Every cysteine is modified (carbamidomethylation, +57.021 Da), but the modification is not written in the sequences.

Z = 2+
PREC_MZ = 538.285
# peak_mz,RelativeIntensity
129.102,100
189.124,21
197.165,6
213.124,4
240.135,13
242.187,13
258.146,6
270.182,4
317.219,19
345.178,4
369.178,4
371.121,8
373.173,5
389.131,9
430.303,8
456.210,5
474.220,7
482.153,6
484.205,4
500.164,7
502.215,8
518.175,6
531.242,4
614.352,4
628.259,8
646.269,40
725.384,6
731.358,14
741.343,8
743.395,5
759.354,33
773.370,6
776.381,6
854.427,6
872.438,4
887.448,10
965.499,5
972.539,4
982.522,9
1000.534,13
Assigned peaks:
- y2 +LG, 189.12
- y3 +K, 317.22
- y4 +I, 430.30
- b2 +KE, 258.15
- b5 +EGS, 531.24
- b6 +D, 646.27
- b7 +I, 759.35
- b8 +K, 887.45
- b9 +L, 1000.53
- y6-18, 614.35
- b2-18, 240.14
- b3-18, 369.18
- b6-18, 628.26
- b7-18, 741.34
- b9-18, 982.52
- a7, 731.36
- a9, 972.54
- IK internal, 242.19
- GSDI internal, 373.17
- EGSD internal, 389.13
Top hit: KEEGSDIKLG (high)
Mods: none | Protein match: Protein disulfide-isomerase 2 (pdi-2, Q17770) | Organism: Caenorhabditis elegans

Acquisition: The sample originates from Caenorhabditis elegans. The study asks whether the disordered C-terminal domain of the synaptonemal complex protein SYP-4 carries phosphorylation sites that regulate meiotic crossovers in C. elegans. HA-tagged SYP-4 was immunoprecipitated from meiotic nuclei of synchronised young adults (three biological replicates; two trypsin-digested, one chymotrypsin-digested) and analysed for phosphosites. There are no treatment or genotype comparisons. The sample: strain: syp-4::ha(ie29); gfp::cosa-1(meIs8); genotype: HA-tagged SYP-4, GFP-tagged COSA-1; material: meiotic nuclei from germline; time: young adult (48 hours after L1); medium: peptone-enriched nematode growth medium with E. coli OP50; treatment: bait: anti-HA antibody (SYP-4::HA); extract: anti-HA immunoprecipitation, in-gel digestion. Enzyme used for proteolysis: chymotrypsin.